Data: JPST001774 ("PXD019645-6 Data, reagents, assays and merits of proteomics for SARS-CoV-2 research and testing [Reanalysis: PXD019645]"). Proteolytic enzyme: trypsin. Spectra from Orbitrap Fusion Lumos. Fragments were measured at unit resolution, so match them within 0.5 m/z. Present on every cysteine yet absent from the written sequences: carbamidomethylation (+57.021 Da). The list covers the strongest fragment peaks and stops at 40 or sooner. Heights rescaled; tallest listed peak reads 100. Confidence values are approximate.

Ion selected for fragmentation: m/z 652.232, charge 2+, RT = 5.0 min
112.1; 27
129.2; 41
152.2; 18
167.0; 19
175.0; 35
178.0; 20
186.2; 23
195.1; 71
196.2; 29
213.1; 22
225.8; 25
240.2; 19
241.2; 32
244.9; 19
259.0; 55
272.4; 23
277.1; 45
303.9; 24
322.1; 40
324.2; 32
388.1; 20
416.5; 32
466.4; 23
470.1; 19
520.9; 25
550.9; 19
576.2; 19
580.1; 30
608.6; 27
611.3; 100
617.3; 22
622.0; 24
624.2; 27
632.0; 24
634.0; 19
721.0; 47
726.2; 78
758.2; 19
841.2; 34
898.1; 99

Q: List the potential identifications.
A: EM(ox)EGDDCEFR
How sure: confident, 99%

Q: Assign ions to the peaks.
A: {"y1 +R": 175.0, "y2 +F": 322.1, "y4 +CE": 611.3, "y5 +D": 726.2, "y6 +D": 841.2, "y7 +G": 898.1, "b2 +EM(ox)": 277.1, "b2-H2O": 259.0, "b3-H2O": 388.1}

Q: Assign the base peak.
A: The peak at m/z 611.3 comes from y4, that is, the last 4 residues (CEFR), charge 1+.

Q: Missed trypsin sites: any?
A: Count: 0.

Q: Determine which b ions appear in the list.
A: b2.